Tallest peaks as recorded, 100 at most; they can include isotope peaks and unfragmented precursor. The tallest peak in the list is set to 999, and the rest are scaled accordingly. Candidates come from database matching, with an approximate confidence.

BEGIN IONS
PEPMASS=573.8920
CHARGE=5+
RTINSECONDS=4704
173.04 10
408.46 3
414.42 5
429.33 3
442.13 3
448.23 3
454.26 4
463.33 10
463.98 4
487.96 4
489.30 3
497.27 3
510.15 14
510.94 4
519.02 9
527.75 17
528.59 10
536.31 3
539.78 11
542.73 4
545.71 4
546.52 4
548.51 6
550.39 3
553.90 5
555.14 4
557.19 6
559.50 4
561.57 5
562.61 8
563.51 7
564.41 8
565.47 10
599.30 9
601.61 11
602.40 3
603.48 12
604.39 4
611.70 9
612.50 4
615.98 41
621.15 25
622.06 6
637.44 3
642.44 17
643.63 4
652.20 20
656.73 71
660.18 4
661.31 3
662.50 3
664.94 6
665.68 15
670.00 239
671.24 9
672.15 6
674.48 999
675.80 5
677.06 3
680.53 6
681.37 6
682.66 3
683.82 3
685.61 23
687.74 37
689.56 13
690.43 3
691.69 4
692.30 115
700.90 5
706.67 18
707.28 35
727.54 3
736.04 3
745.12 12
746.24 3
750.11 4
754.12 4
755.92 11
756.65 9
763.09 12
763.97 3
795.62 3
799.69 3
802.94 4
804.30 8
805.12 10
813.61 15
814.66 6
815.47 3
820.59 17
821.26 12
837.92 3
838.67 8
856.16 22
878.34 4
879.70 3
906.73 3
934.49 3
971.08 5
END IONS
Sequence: TAAYGHFGRDDADFTWEVVKPLKGGK
Estimated confidence: 0.90
Other contenders: n/a
Modified residues: none | Molecular formula: C131H193N35O38 | Calculated monoisotopic mass: 2864.4246 Da | Precursor error: -0.3 ppm | Explained intensity: 3% | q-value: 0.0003 | Measured neutral mass: 2864.424 Da
Annotation: 687.74 y18+++, 621.15 y11++

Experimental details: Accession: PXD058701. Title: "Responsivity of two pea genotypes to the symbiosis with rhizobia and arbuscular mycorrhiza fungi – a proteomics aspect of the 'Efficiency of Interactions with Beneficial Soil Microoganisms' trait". Taxon: Lathyrus oleraceus. The sample: strain: k-3358 (low responsive); material: root; treatment: non-inoculated control; time: 4 weeks growth; medium: non-sterile soil. The proteins had been digested by trypsin. The mass spectrometer used was LTQ Orbitrap, with CID as the fragmentation method. Low-resolution MS/MS; allow 0.5 m/z on fragment masses.